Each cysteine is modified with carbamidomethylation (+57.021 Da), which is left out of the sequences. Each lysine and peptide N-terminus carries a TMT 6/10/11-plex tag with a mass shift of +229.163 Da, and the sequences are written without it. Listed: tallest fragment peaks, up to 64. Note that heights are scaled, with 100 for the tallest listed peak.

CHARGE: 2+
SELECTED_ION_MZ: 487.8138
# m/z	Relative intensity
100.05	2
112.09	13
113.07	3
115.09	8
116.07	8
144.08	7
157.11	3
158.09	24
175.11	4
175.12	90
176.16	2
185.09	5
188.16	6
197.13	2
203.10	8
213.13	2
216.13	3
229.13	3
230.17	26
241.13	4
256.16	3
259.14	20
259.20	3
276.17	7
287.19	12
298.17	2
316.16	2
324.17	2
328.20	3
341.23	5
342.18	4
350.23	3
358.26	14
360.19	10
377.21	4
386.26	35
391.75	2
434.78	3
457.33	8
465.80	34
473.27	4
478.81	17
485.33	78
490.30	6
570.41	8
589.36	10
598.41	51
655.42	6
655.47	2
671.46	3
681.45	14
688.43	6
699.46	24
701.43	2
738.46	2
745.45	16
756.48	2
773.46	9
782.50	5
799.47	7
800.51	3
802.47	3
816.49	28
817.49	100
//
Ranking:
  GVVITTR [confident, 99%]
Modified residues: only the fixed ones; Chemical formula: C40[13C]4H80N11[15N]O12; Monoisotopic mass: 973.6123 Da; Error: +0.7 ppm; Intensity explained: 64%; Bonds covered: 6 of 6; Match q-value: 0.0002; Source protein: Large ribosomal subunit protein eL28 (NEMVEDRAFT_v1g236761, A7RYT2); Location: 59-65; Neutral mass: 973.613 Da
Peak assignments:
R-17 immonium: 112.09
y1-18: 157.11
y1-17: 158.09
internal TT-28: 175.11
y1: 175.12
internal TT-18: 185.09
internal TT: 203.10
cleaved tag: 230.17
y2-17: 259.14
a1: 259.20
y2: 276.17
b1: 287.19
a2: 358.26
y3-17: 360.19
y3: 377.21
b2: 386.26
a3: 457.33
y4-17: 473.27
parent-18^2+: 478.81
b3: 485.33
y4: 490.30
a4: 570.41
y5: 589.36
b4: 598.41
a5: 671.46
b5-18: 681.45
y6: 688.43
b5: 699.46
b6-18: 782.50
b6: 800.51

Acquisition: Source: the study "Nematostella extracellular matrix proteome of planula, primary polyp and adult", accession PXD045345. Sample species: Nematostella vectensis. The sample: material: decellularized mesoglea (extracellular matrix). Digestion protease: trypsin. The experiment used Q Exactive as its mass spectrometer.